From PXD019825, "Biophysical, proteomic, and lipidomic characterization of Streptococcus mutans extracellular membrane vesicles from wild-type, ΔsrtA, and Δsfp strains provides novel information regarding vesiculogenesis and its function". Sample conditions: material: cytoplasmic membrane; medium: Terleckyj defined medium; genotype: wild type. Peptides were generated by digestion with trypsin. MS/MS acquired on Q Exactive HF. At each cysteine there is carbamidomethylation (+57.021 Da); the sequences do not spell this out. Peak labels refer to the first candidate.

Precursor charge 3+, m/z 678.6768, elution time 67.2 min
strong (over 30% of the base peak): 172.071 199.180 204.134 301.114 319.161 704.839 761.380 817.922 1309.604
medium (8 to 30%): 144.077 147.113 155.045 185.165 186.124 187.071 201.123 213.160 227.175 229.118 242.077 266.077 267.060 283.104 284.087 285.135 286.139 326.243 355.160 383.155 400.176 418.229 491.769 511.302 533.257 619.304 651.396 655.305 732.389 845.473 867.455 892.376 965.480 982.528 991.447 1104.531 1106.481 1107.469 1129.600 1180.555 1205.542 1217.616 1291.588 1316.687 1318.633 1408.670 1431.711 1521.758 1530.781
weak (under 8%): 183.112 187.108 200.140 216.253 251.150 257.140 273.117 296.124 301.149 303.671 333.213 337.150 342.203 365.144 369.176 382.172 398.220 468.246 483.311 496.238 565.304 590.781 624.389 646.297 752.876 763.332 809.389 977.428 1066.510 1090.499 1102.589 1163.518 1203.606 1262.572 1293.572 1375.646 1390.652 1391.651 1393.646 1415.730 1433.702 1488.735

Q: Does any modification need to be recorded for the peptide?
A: No modification to report.

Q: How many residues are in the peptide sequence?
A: 18 amino acid residues.

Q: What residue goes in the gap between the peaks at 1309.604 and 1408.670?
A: The residue matching the gap of 99.066 is valine (V), residue mass 99.068.

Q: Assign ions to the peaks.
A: 147.11 [y1], 204.13 [y2], 319.16 [y3], 418.23 [y4], 533.26 [y5], 1066.51 [y9], 1180.56 [y10], 590.78 [y10²⁺], 1309.60 [y11], 655.31 [y11²⁺], 1408.67 [y12], 704.84 [y12²⁺], 1521.76 [y13], 761.38 [y13²⁺], 817.92 [y14²⁺], 867.46 [y15²⁺], 172.07 [b2], 301.11 [b3], 186.12 [y2-H2O], 187.11 [y2-NH3], 301.15 [y3-H2O], 1291.59 [y11-H2O], 646.30 [y11-H2O²⁺], 1390.65 [y12-H2O], 1391.65 [y12-NH3], 155.05 [b2-NH3], 283.10 [b3-H2O], 284.09 [b3-NH3], 382.17 [b4-H2O], 383.16 [b4-NH3], 496.24 [b5-NH3], 144.08 [a2], 273.12 [a3], 185.17 [internal VL-CO], 187.07 [internal GE], 201.12 [internal EV-CO], 213.16 [internal VL], 229.12 [internal EV], 286.14 [internal GEV], 326.24 [internal VLL], 342.20 [internal EVL]

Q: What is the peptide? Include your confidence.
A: NGEVLLVENTRFEDVDGK (prob. 99%)
Probable second peptide in the scan: LIFHLLGNDSVK, 2+, precursor 678.39. Ions: 227.18 [b2], 333.21 [y3], 511.30 [b4], 619.30 [y6], 624.39 [b5], 732.39 [y7], 845.47 [y8], 982.53 [y9], 1129.60 [y10]